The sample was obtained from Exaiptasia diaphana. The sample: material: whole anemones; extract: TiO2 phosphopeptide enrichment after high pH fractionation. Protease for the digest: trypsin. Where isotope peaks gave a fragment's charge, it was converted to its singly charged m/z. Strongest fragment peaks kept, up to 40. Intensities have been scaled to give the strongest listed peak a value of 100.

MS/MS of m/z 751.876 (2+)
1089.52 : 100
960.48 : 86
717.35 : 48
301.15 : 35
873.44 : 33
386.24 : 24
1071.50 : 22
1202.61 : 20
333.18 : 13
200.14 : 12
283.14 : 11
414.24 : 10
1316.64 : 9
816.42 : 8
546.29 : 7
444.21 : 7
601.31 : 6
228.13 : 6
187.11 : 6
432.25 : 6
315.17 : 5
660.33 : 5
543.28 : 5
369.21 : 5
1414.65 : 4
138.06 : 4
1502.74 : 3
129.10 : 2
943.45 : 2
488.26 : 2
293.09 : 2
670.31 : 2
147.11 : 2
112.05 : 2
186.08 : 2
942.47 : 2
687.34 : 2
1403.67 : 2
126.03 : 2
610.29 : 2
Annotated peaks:
147.11	y1+ +K
333.18	y3+ +GE
432.25	y4+ +V
546.29	y5+ +N
660.33	y6+ +N
717.35	y7+ +G
816.42	y8+ +V
873.44	y9+ +G
960.48	y10+ +S
1089.52	y11+ +E
1202.61	y12+ +I
1316.64	y13+ +N
1403.67	y14+ +S
187.11	b2+ +VS
301.15	b3+ +N
414.24	b4+ +I
543.28	b5+ +E
687.34	b7+ +SG
1071.50	b11+
129.10	y1-H2O+
315.17	y3-H2O+
942.47	y10-H2O+
943.45	y10-NH3+
283.14	b3-H2O+
386.24	a4+
1502.74	precursor+
200.14	NI-CO internal
228.13	NI internal
444.21	SNIE internal
Shortlist:
1. VSNIESGVGNNVGEK (prob. 99%)
Modified residues: none
Elemental formula: C61H103N19O25
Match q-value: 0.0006
Protein match: Uncharacterized protein (A0A913YTT5)
Neutral mass: 1501.737 Da